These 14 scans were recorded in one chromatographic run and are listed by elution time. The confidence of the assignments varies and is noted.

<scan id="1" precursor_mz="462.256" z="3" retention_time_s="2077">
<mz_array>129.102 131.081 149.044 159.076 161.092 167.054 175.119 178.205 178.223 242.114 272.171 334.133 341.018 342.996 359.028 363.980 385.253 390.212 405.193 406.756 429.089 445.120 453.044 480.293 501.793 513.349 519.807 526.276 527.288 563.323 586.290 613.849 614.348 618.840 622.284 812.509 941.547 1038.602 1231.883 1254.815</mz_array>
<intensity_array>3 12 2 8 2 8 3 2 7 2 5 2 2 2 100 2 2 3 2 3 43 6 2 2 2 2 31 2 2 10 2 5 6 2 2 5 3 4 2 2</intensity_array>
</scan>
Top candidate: SATSPEGK(+114.04)KLPR - 95%
Modifications: a diglycine remnant of ubiquitin on K8 | Protein match: Elongation factor 2 (EEF2, P13639) | Residues: 276-287 | Species: Homo sapiens | Neutral mass: 1383.746 Da
Annotation:
y8++ 519.807
a2+ 131.081
y9++ 563.323
b2+ 159.076
y10++ M+1 614.348
y6+ 812.509
y10++ 613.849
y2+ 272.171
y8+ 1038.602
y1+ 175.119
y7+ 941.547
y6++ 406.756
y4+ 513.349
y3+ 385.253
b3-H2O+ 242.114

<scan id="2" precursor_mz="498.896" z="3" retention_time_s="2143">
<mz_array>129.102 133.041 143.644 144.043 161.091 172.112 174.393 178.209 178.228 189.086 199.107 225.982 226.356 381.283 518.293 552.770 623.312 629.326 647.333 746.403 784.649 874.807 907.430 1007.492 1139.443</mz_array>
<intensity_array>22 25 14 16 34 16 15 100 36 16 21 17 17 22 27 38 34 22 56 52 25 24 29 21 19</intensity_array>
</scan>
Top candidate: TSSDPTC(+57.02)VEK(+114.04)EK - 95%
Modifications: carbamidomethylation on C7 and a diglycine remnant of ubiquitin on K10 | Protein match: Exportin-1 (XPO1, O14980) | Residues: 113-124 | Species: Homo sapiens | Neutral mass: 1493.666 Da
Annotation:
y4+ 647.333
y5+ 746.403
y8++ 552.770
a2+ 161.091
y3+ 518.293
imm(C(cam)) 133.041
y1-H2O+ 129.102
y4-H2O+ 629.326
b2+ 189.086

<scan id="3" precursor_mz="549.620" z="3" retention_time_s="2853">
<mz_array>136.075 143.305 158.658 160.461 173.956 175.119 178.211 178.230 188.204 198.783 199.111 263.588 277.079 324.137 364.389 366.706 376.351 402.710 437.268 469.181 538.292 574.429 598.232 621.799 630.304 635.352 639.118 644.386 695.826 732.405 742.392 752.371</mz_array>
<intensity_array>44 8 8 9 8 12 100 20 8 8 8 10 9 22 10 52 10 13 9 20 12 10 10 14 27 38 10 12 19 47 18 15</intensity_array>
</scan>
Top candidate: YPFHK(+114.04)QPPTYVR - 90%
Modifications: a diglycine remnant of ubiquitin on K5 | Protein match: Lipase maturation factor 2 (LMF2, Q9BU23) | Residues: 547-558 | Species: Homo sapiens | Neutral mass: 1645.838 Da
Annotation:
y6++ 366.706
y6+ 732.405
imm(Y) 136.075
y5+ 635.352
y11++ 742.392
y1+ 175.119

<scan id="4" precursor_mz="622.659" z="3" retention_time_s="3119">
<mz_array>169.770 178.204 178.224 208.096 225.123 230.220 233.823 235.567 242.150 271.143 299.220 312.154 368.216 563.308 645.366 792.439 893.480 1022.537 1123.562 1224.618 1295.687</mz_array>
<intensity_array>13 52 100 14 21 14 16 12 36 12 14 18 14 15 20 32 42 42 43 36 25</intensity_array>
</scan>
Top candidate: LQESLATTETFK(+114.04)QQK - 98%
Modifications: a diglycine remnant of ubiquitin on K12 | Protein match: Long-chain fatty acid transport protein 3 (SLC27A3, Q5K4L6) | Residues: 624-638 | Species: Homo sapiens | Neutral mass: 1864.955 Da
Annotation:
y8+ 1123.562
y7+ 1022.537
y6+ 893.480
y9+ 1224.618
b2+ 242.150
y5+ 792.439
b2-NH3+ 225.123
y4+ 645.366

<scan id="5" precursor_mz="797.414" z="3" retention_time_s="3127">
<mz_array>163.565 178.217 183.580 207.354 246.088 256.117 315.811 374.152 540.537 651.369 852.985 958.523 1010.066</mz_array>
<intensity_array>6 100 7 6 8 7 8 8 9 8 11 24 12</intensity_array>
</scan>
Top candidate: NMQTPDIQLVHHSAIQK(+114.04)STK - 55%
Neutral mass: 2389.220 Da
Annotation:
y16++ 958.523
b2+ 246.088
b3+ 374.152

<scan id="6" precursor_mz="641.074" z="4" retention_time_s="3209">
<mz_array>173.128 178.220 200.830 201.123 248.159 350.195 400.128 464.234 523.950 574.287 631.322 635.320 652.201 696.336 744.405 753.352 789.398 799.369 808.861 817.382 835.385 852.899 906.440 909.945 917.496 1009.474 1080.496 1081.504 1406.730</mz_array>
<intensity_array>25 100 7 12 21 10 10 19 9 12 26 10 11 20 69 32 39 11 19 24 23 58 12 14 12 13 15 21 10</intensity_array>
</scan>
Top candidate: K(+114.04)PYQLIAQDNETEKPIDSETK - 99%
Modifications: a diglycine remnant of ubiquitin on K1 | Protein match: Excitatory amino acid transporter 1 (SLC1A3, P43003) | Residues: 521-541 | Species: Homo sapiens | Neutral mass: 2560.267 Da
Annotation:
b5+ 744.405
y15++ 852.899
y7+ 789.398
y13++ 753.352
b4+ 631.322
y14++ 817.382
y2+ 248.159
y4+ 464.234
y14-NH3++ 808.861
y8+ 917.496

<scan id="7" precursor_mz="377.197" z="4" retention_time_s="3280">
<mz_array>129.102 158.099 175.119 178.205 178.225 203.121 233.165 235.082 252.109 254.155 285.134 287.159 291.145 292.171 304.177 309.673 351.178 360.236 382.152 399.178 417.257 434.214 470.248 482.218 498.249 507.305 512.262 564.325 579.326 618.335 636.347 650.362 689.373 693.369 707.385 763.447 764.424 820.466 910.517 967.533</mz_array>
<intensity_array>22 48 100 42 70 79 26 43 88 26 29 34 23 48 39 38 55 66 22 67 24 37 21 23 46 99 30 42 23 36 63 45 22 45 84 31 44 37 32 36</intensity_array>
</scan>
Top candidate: MVNHFIAEFK(+114.04)R - 99%
Modifications: a diglycine remnant of ubiquitin on K10 | Protein match: Heat shock cognate 71 kDa protein (HSPA8, P11142) | Residues: 237-247 | Species: Homo sapiens | Neutral mass: 1504.759 Da
Annotation:
y1+ 175.119
a2+ 203.121
y4+ 693.369
y3+ 564.325
y2+ 417.257
b4+ 482.218

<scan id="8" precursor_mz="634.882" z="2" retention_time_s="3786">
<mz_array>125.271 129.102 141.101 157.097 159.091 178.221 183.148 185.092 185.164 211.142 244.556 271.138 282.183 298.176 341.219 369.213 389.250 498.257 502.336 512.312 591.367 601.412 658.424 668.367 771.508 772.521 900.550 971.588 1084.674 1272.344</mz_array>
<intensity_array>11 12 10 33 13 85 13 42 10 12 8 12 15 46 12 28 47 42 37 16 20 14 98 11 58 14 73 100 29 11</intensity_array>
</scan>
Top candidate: SPLAELGVLK(+114.04)K - 95%
Modifications: a diglycine remnant of ubiquitin on K10 | Protein match: DNA excision repair protein ERCC-6-like (ERCC6L, Q2NKX8) | Residues: 399-409 | Species: Homo sapiens | Neutral mass: 1267.749 Da
Annotation:
y8+ 971.588
y5+ 658.424
y7+ 900.550
y6+ 771.508
y2+ 389.250
b3+ 298.176
b2+ 185.092
b5+ 498.257
y3+ 502.336
a2+ 157.097
y9+ 1084.674
b4+ 369.213
y10++ 591.367
PLA internal 282.183
PL-CO internal 183.148
y1-H2O+ 129.102
PL internal 211.142
a4+ 341.219
b7+ 668.367

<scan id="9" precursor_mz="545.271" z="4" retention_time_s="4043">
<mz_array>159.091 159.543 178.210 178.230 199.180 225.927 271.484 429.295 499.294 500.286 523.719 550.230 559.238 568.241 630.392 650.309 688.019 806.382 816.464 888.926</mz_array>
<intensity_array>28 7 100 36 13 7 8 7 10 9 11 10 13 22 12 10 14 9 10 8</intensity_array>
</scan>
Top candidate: ENSHHWSWAVQWLQK(+114.04)K - 55%
Neutral mass: 2177.055 Da
Annotation:
imm(W) 159.091
b9++ 568.241
b9-H2O++ 559.238
y4+ 630.392
b8-H2O++ 523.719
y5+ 816.464
y3-NH3+ 500.286

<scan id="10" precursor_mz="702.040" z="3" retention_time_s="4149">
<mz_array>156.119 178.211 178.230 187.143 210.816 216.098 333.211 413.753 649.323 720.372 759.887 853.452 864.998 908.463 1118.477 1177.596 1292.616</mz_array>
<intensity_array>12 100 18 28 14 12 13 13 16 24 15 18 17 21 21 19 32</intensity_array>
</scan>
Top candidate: ATVQSVLLDSAGK(+114.04)AC(+57.02)GVSVK - 90%
Modifications: a diglycine remnant of ubiquitin on K13 and carbamidomethylation on C15 | Protein match: All-trans-retinol 13,14-reductase (RETSAT, Q6NUM9) | Residues: 318-337 | Species: Homo sapiens | Neutral mass: 2103.098 Da
Annotation:
y12+ 1292.616
y7+ 720.372
y17-NH3++ 908.463
y11+ 1177.596
y6+ 649.323
y14++ 759.887
y3+ 333.211
SAG internal 216.098

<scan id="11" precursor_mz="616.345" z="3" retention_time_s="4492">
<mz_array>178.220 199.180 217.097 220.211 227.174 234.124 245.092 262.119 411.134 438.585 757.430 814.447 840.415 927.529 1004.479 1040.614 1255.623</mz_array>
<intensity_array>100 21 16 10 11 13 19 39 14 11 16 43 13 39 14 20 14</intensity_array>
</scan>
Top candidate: FNFVGK(+114.04)ILGPQGNTIK - 90%
Modifications: a diglycine remnant of ubiquitin on K6 | Protein match: KH domain-containing, RNA-binding, signal transduction-associated protein 1 (KHDRBS1, Q07666) | Residues: 170-185 | Species: Homo sapiens | Neutral mass: 1846.013 Da
Annotation:
y8+ 814.447
y9+ 927.529
b2+ 262.119
IL-CO internal 199.180
y10+ 1040.614
b2-NH3+ 245.092
y7+ 757.430
a2+ 234.124
IL internal 227.174

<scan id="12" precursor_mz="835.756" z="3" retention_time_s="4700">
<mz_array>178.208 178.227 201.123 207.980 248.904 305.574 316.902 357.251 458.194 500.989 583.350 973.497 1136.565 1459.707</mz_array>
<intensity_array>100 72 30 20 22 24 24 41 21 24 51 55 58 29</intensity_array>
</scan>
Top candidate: NALK(+114.04)QETEVELYNEFPEPIK - 60%
Neutral mass: 2504.246 Da
Annotation:
y9+ 1136.565
y8+ 973.497
y5+ 583.350
y3+ 357.251

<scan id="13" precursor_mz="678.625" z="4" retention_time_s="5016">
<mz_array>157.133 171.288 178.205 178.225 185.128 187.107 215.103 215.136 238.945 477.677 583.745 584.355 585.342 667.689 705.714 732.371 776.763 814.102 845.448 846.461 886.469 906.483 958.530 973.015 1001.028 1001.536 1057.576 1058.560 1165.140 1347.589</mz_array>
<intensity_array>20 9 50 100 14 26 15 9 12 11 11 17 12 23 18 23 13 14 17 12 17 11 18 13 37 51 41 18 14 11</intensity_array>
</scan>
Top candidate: IAAQTLLGTAK(+114.04)MLLHEGQHPAQLR - 90%
Modifications: a diglycine remnant of ubiquitin on K11 | Protein match: Pyrroline-5-carboxylate reductase 3 (PYCR3, Q53H96) | Residues: 208-231 | Species: Homo sapiens | Neutral mass: 2710.471 Da
Annotation:
y17++ M+1 1001.536
y18++ 1057.576
y17++ 1001.028
y17+++ 667.689
a2+ 157.133
y14++ 886.469
y5+ 584.355
b2+ 185.128
y20+++ 776.763
b23+++ 846.461
y8+ 906.483

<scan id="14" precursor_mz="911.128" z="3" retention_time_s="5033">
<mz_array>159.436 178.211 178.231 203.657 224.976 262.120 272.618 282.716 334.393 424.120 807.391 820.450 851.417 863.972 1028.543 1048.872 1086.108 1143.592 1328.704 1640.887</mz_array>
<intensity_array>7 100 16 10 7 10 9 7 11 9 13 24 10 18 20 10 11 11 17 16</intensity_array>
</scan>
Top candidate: FNGEDIDTISPTLGFNIK(+114.04)TLEHR - 60%
Neutral mass: 2730.362 Da
Annotation:
y13++ 820.450
y17++ 1028.543
y14++ 863.972
y10+ 1328.704
b2+ 262.120

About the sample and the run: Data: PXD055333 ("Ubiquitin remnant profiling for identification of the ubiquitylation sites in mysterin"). The sample was sourced from Homo sapiens. Experimental condition: strain: HEK293T; material: cells; genotype: mysterin ATPase mutant (K2426A/K2775A) overexpression; extract: K-ε-GG ubiquitin remnant peptide enrichment. Enzyme: trypsin. Spectra were acquired by HCD fragmentation; the instrument was Orbitrap Fusion Lumos.